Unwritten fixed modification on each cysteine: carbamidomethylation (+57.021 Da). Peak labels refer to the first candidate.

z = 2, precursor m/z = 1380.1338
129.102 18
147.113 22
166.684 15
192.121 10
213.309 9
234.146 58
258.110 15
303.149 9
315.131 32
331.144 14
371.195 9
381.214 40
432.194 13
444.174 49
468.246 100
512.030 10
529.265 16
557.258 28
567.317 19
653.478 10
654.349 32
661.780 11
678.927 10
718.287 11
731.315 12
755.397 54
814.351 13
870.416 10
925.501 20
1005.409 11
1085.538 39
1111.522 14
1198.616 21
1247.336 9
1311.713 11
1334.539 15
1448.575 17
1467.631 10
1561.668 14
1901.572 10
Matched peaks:
147.113: y1
234.146: y2
381.214: y3
468.246: y4
567.317: y5
654.349: y6
755.397: y7
925.501: y9
1085.538: y10
1198.616: y11
1311.713: y12
731.315: b6
1334.539: b11
1448.575: b12
1561.668: b13
129.102: y1-H2O
814.351: b7-H2O
258.110: int QE
331.144: int ICG
371.195: int QEL
432.194: int CGIT
Candidate: [Carbamyl]-ADQELMTYSHDNIICGITSVSFSK
Match probability: 0.99
Modifications: carbamylation on the N-terminus | Chemical formula: C117H183N31O42S2 | Calculated mass: 2758.2578 Da | Error: -1.7 ppm | Explained intensity: 66% | Bonds covered: 13 of 23 | From protein: Guanine nucleotide-binding protein G(I)/G(S)/G(T) subunit beta-1 (GNB1, P62873) | Location: 257-280 | Species: Homo sapiens

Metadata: Material from Homo sapiens was analysed. Experimental condition: clinical group: histologically normal; time: adult; material: retina; extract: SDS-PAGE gel protein fractionation; method: gel fractionation, LTQ Orbitrap Velos; fraction: 21. Peptides were produced with trypsin as the protease. Peptides were fragmented with HCD.